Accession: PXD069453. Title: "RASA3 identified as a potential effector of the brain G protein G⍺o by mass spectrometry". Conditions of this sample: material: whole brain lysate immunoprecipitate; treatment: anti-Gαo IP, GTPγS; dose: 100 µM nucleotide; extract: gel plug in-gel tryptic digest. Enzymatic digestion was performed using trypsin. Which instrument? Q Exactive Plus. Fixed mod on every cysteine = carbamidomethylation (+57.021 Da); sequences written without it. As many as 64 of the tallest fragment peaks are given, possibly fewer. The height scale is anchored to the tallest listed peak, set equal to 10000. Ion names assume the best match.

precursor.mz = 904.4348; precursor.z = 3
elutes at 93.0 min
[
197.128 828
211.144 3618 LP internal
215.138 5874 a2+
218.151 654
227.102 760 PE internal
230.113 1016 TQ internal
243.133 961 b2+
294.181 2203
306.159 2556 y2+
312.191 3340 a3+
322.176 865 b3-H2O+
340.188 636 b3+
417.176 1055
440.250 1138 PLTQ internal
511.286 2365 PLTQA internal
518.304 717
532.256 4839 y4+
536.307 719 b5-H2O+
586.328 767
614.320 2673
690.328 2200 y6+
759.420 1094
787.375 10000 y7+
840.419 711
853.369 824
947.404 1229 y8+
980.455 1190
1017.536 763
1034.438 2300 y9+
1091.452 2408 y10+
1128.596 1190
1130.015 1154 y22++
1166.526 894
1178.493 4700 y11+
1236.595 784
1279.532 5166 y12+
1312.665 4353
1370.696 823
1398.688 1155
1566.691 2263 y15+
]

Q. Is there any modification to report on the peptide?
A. None.

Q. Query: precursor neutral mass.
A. (m/z − 1.00728) × 3 = 2710.283 Da.

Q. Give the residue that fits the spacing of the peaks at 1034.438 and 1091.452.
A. The observed gap, 57.014, agrees with the residue mass of glycine (G), 57.021.

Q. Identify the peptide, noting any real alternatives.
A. ELPLTQAPSAHSSITSGSCPGTPEMR 99%

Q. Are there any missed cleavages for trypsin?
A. None.

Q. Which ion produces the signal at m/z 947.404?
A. The signal at m/z 947.404 is annotated y8+: the last 8 residues (CPGTPEMR), charge 1+.

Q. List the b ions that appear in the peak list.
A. b2 and b3.

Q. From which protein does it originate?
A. Protein TANC2 (Tanc2, A2A690), residues 413 to 438.